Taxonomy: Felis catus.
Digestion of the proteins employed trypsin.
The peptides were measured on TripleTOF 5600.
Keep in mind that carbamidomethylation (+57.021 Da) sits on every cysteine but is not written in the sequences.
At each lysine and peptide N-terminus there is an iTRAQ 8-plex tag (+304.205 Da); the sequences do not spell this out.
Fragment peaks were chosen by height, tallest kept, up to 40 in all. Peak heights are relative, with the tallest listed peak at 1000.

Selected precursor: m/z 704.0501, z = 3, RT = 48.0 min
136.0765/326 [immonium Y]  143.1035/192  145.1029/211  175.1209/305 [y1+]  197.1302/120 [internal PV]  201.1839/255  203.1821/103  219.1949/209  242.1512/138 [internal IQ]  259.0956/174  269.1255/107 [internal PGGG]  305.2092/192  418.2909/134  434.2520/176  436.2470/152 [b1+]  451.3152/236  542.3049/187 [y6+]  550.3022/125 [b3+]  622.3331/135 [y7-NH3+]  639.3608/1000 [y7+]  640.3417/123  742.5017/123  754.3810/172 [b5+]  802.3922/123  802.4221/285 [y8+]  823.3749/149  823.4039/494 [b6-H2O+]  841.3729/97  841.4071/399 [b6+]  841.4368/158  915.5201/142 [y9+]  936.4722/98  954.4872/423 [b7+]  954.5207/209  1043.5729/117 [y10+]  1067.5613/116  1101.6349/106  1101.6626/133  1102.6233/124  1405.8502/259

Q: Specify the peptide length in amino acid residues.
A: Residues: 18.

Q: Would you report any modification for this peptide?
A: No modifications to list.

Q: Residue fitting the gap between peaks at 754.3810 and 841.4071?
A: Gap of 87.0261 observed, consistent with residue mass 87.0320 for serine (S).

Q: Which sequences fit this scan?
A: MGGFGSIIQLYPGGGPVR
Match confidence: very high

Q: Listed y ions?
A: y1, y6, y7, y8, y9 and y10.

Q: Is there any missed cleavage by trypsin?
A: No.

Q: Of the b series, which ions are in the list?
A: b1, b3, b5, b6 and b7.

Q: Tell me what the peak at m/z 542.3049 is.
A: m/z 542.3049 represents y6+, namely the last 6 residues (GGGPVR), charge 1+.